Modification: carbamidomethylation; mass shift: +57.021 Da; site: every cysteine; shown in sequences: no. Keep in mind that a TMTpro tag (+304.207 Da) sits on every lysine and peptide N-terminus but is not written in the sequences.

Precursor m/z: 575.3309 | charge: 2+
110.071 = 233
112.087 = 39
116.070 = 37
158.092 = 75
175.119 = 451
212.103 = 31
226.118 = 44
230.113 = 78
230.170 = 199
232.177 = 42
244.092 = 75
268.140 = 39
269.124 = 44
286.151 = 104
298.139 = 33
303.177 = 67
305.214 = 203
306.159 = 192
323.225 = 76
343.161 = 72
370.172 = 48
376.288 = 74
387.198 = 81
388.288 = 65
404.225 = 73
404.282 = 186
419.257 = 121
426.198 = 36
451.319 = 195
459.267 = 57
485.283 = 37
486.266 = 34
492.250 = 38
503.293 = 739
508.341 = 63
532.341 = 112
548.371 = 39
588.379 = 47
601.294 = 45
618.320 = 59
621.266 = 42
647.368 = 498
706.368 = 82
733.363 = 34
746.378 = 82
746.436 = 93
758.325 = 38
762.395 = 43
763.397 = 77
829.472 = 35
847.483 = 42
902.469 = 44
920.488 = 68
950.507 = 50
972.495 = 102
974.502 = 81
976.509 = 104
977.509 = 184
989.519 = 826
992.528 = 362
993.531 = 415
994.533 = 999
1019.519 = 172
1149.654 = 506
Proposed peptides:
* VQDVTQR, probability 0.99
Precursor mass error: -0.2 ppm
Backbone bonds with an ion: 6 of 6
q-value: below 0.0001
Observed mass: 1148.647 Da
Interpreted peaks:
- y1, 175.119
- y2, 303.177
- y3, 404.225
- y4, 503.293
- y5, 618.320
- y6, 746.378
- b1, 404.282
- b2, 532.341
- b3, 647.368
- b4, 746.436
- b5, 847.483
- y1-NH3, 158.092
- y2-NH3, 286.151
- y3-NH3, 387.198
- y4-H2O, 485.283
- y4-NH3, 486.266
- y5-NH3, 601.294
- b5-H2O, 829.472
- a1, 376.288
- p, 1149.654
- QDV internal, 343.161
- imm. R-NH3, 112.087
- whole tag, 305.214

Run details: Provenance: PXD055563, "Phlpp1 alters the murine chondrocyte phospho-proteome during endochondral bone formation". The origin of the sample is Mus musculus. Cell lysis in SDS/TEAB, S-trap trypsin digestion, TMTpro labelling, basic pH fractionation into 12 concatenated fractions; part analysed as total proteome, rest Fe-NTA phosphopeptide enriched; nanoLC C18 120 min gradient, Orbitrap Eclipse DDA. Sample details: material: chondrocytes; extract: total protein (unenriched); fraction: 09. Cleavage enzyme: trypsin.